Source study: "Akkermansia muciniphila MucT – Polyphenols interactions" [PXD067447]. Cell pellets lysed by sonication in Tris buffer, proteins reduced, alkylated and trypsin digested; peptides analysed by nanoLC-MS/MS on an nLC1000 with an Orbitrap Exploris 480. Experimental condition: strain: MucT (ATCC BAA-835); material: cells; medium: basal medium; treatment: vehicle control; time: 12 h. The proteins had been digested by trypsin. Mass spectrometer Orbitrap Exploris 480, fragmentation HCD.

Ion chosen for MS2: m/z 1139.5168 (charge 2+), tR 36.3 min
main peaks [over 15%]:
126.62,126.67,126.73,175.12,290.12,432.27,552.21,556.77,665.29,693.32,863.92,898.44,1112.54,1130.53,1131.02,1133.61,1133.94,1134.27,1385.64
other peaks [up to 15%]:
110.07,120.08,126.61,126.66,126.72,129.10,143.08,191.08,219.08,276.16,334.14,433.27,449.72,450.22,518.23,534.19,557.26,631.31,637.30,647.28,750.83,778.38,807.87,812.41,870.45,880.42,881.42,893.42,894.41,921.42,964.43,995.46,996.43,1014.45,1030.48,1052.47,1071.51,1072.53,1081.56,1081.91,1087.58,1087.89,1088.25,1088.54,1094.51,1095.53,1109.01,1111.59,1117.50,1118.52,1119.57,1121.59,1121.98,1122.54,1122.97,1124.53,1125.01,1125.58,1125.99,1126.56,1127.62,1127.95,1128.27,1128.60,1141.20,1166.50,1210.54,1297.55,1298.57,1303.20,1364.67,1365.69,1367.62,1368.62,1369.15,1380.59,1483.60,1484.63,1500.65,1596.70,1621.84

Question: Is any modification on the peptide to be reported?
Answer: The answer is no.

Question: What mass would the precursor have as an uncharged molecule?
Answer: With 1.00728 as the proton mass, (m/z − 1.00728) × 2 = 2277.019 Da.

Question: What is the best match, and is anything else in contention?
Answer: SMAFDIIDASDVDSYTDRTR, secure

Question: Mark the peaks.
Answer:
120.08,imm. F
175.12,y1
191.08,a2
219.08,b2
276.16,y2
290.12,b3
334.14,int. AFD
432.27,y3
552.21,b5
631.31,y5-NH3
637.30,a6
647.28,b6-H2O
665.29,b6
693.32,y12++
750.83,y13++
778.38,b7
863.92,y15++
880.42,y7-H2O
881.42,y7-NH3
893.42,b8
898.44,y7
921.42,y16++
964.43,b9
995.46,y8-H2O
996.43,y8-NH3
1030.48,y18++
1052.47,b19++
1094.51,y9-H2O
1095.53,y9-NH3
1112.54,y9
1130.53,parent-H2O++
1131.02,parent-NH3++
1166.50,b11
1210.54,y10-NH3
1297.55,y11-NH3
1367.62,y12-H2O
1368.62,y12-NH3
1380.59,b13
1385.64,y12
1483.60,y13-NH3
1500.65,y13
1596.70,y14-NH3

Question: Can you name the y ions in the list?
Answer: y1, y2, y3, y7, y9, y12, y13, y15, y16 and y18.

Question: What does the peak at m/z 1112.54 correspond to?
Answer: The ion at m/z 1112.54 is y9, corresponding to the last 9 residues (VDSYTDRTR), charge 1+.

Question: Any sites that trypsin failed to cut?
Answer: Number missed: 1, directly after R18.

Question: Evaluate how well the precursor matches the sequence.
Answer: The expected m/z is 1139.5182, making the error -1.3 ppm.